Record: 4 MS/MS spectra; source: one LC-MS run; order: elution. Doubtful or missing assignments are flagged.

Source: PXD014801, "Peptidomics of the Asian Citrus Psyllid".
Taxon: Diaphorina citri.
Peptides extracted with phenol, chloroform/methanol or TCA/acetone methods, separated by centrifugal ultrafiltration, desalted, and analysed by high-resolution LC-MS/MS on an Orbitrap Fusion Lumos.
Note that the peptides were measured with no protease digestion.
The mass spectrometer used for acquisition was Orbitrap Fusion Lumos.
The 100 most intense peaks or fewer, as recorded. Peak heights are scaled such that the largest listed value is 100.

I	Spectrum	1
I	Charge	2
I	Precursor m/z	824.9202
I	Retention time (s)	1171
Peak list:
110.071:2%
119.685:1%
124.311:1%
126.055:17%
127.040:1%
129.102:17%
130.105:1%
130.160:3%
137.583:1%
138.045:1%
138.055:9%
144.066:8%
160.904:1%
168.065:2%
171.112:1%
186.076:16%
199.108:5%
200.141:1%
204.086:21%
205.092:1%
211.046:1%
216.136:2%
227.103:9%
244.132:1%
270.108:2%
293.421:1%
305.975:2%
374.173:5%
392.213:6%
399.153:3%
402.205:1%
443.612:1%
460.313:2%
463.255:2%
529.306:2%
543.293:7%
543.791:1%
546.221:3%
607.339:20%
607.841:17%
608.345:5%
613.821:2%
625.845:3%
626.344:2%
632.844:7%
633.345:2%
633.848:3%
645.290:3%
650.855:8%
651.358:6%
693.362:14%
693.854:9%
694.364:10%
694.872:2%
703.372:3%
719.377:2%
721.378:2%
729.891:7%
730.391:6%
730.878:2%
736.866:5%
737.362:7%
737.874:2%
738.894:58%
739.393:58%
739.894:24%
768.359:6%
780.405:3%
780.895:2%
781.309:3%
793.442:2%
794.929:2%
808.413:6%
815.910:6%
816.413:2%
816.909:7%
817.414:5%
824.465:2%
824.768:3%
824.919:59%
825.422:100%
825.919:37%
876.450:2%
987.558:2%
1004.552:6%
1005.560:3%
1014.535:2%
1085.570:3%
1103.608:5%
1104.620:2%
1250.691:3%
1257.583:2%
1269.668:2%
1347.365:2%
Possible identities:
* GDPEFVKRQEAKSSA (confidence 0.99)
Modified residues: none
Chemical formula: C70H113N21O25
Bonds covered: 11 of 14
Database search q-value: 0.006
Source protein: Troponin T isoform X4 (LOC103514096, A0A3Q0J8A6)
Peak identities: y4 at 392.21, y5 at 463.26, y8 at 876.45, y9 at 1004.55, y10 at 1103.61, y11 at 1250.69, y11^2+ at 625.85, y13^2+ at 738.89, b3 at 270.11, b4 at 399.15, b5 at 546.22, b6 at 645.29, b12^2+ at 693.36, b13^2+ at 736.87, b14^2+ at 780.41, y13-18^2+ at 729.89, p-18^2+ at 815.91, p^2+ at 824.92, PEF internal at 374.17, y11^2+ isotope at 626.34, y13-18^2+ isotope at 730.39, b13^2+ isotope at 737.36, y13^2+ isotope at 739.39, y13^2+ 2nd isotope at 739.89, p-18^2+ isotope at 816.41, p^2+ isotope at 825.42, p^2+ 2nd isotope at 825.92, y9 isotope at 1005.56, y10 isotope at 1104.62

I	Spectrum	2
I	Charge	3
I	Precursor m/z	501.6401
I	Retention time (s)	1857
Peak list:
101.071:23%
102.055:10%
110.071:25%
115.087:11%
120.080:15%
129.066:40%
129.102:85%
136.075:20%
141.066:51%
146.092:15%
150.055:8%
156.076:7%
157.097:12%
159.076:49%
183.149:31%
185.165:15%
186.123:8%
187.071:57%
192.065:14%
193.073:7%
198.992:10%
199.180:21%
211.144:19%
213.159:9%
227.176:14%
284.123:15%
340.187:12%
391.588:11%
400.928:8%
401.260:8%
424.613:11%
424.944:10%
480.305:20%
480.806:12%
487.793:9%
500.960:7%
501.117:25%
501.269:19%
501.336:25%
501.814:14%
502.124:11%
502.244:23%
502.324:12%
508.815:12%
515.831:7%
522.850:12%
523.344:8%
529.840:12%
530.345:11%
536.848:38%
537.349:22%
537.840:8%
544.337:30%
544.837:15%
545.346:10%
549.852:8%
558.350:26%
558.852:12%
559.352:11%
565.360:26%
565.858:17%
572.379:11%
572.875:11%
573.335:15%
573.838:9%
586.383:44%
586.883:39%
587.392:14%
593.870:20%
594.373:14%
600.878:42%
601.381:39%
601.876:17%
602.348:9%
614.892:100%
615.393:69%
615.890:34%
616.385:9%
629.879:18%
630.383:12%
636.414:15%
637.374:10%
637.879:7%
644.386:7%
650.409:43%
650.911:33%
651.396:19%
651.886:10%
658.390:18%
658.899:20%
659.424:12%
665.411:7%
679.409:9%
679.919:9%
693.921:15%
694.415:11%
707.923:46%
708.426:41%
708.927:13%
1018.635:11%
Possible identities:
* ADPIEKHKLIIVGA-(amid) (confidence 0.98)
Modified residues: amidation on the C-terminus
Chemical formula: C69H119N19O18
Bonds covered: 6 of 13
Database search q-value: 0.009
Source protein: Spermine oxidase-like isoform X1 (LOC103519269, A0A1S4EN64)
Peak identities: y2 at 146.09, b2 at 187.07, b3 at 284.12, b10^2+ at 573.34, b11^2+ at 629.88, b12^2+ at 679.41, b13^2+ at 707.92, y12-17^2+ at 650.41, a2 at 159.08, PIE internal at 340.19, immonium E at 102.06, immonium H at 110.07, b10^2+ isotope at 573.84, b11^2+ isotope at 630.38, y12-17^2+ isotope at 650.91, b13^2+ isotope at 708.43, b13^2+ 2nd isotope at 708.93

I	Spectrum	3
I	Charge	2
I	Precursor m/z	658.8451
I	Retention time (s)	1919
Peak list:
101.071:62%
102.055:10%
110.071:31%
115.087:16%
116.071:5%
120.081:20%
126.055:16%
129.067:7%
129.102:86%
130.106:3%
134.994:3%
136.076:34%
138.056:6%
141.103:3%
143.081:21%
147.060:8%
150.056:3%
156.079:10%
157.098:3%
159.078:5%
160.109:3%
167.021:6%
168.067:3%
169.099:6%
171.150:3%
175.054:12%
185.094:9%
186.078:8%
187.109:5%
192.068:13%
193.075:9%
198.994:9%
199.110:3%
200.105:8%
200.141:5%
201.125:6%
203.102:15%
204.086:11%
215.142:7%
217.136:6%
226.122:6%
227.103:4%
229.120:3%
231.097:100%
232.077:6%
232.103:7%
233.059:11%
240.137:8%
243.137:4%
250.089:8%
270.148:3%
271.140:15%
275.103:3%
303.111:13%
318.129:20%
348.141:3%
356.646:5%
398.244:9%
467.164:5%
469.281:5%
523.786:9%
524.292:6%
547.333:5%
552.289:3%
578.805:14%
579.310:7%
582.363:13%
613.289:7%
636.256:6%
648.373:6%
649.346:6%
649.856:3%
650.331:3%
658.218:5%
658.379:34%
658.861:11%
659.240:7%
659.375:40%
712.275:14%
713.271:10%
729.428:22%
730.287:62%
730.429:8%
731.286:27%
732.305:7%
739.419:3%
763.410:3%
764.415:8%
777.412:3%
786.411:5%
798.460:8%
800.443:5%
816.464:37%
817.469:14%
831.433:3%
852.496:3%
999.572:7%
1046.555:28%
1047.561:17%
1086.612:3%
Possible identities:
* AAQPATKALFSPD (confidence 0.50)
Peak identities: y2 at 231.10, y3 at 318.13, y7 at 777.41, y10 at 1046.56, y10^2+ at 523.79, b2 at 143.08, b3 at 271.14, b8 at 739.42, b9 at 852.50, b10 at 999.57, b11 at 1086.61, y11-18^2+ at 578.81, a2 at 115.09, p-17^2+ at 650.33, PAT internal at 270.15, PATK internal at 398.24, PATKA internal at 469.28, PATKAL internal at 582.36, immonium Q at 101.07, immonium F at 120.08, y2 isotope at 232.10, y10^2+ isotope at 524.29, y11-18^2+ isotope at 579.31, y10 isotope at 1047.56

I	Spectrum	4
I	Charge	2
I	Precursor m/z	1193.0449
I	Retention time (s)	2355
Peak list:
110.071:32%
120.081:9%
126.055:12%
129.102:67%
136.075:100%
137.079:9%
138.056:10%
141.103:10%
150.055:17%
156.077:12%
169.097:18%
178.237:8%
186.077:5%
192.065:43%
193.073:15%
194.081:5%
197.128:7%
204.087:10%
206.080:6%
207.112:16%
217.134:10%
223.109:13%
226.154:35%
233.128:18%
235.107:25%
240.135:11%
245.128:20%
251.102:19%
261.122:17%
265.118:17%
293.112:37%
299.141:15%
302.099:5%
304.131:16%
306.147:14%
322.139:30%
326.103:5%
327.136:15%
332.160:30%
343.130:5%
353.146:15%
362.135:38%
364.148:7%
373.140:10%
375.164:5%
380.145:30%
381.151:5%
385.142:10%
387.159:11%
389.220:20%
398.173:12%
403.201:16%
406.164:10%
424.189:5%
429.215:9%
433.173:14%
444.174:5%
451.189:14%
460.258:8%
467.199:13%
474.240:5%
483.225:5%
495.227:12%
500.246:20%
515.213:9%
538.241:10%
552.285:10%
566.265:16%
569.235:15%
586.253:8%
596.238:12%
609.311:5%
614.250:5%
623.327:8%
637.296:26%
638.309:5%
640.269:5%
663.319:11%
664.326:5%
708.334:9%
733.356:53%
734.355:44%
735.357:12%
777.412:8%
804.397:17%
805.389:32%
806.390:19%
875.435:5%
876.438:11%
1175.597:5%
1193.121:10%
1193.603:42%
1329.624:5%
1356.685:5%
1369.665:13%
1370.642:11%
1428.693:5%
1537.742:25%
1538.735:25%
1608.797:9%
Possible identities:
* YESYAYAPAPYAYAAPKYYY (confidence 0.85)
Modified residues: none
Chemical formula: C119H149N21O32
Bonds covered: 9 of 19
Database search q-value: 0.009
Source protein: Adhesive plaque matrix protein-like (LOC103514031, A0A1S4EHC4)
Peak identities: y5 at 733.36, y6 at 804.40, y7 at 875.44, y11 at 1369.67, y13 at 1537.74, y14 at 1608.80, b2 at 293.11, b3 at 380.15, b5 at 614.25, y2-18 at 327.14, b3-18 at 362.14, b5-18 at 596.24, a2 at 265.12, a5 at 586.25, APA internal at 240.14, SYA-18 internal at 304.13, AYA internal at 306.15, SYA internal at 322.14, YAP internal at 332.16, PKY internal at 389.22, YAY internal at 398.17, AYAP internal at 403.20, PAPY internal at 429.22, APKY internal at 460.26, PYAY internal at 495.23, PKYY internal at 552.29, PYAYA internal at 566.27, PAPYAY internal at 663.32, immonium Y at 136.08, immonium Y isotope at 137.08, b3 isotope at 381.15, PAPYAY internal isotope at 664.33, y5 isotope at 734.36, y5 2nd isotope at 735.36, y13 isotope at 1538.74